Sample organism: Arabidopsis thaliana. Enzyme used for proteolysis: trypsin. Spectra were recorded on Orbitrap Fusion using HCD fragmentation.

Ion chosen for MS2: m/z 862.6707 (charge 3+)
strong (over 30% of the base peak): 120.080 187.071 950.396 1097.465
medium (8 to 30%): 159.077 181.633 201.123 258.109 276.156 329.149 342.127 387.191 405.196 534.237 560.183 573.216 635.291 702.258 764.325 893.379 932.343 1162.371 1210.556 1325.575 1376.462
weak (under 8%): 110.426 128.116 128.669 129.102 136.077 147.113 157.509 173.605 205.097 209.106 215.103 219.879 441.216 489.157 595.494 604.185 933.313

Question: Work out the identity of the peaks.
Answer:
120.080 → imm. F
129.102 → y1-H2O+
147.113 → y1+
159.077 → a2+
187.071 → b2+
205.097 → int. FG
215.103 → int. DV
258.109 → b3+
276.156 → y2+
329.149 → b4+
387.191 → y3-H2O+
405.196 → y3+
534.237 → y4+
573.216 → b6+
635.291 → y5+
702.258 → b7+
764.325 → y6+
893.379 → y7+
950.396 → y8+
1097.465 → y9+
1162.371 → b11+
1210.556 → y10+
1325.575 → y11+
1376.462 → b13+

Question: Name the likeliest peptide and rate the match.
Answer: DAAADEEDDDDVDLFGEETEEEK, 0.99

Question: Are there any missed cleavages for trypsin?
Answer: None.

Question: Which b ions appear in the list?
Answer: b2, b3, b4, b6, b7, b11 and b13.